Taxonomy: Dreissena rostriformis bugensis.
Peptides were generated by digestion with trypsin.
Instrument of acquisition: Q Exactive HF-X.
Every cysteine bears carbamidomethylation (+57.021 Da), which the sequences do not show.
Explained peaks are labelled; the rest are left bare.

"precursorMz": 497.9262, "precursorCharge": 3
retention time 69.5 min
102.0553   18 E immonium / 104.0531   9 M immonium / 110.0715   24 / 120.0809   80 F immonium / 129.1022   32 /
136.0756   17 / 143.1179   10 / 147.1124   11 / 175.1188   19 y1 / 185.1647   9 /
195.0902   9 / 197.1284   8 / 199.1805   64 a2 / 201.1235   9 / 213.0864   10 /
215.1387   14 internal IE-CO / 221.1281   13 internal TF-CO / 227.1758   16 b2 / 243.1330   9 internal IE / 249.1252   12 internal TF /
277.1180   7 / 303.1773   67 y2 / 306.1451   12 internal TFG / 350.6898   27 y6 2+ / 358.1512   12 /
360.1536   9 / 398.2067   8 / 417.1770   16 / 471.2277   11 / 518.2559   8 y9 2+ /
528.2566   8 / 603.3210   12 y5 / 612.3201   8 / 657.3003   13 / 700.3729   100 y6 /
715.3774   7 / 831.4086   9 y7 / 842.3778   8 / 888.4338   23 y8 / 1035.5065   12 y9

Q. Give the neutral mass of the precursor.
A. 1490.757 Da, which is the difference m/z − 1.00728 multiplied by 3.

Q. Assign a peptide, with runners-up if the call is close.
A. IIETFGMPGKDQR
Match probability: 99%

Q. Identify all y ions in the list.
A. y1, y2, y5, y6, y7, y8 and y9.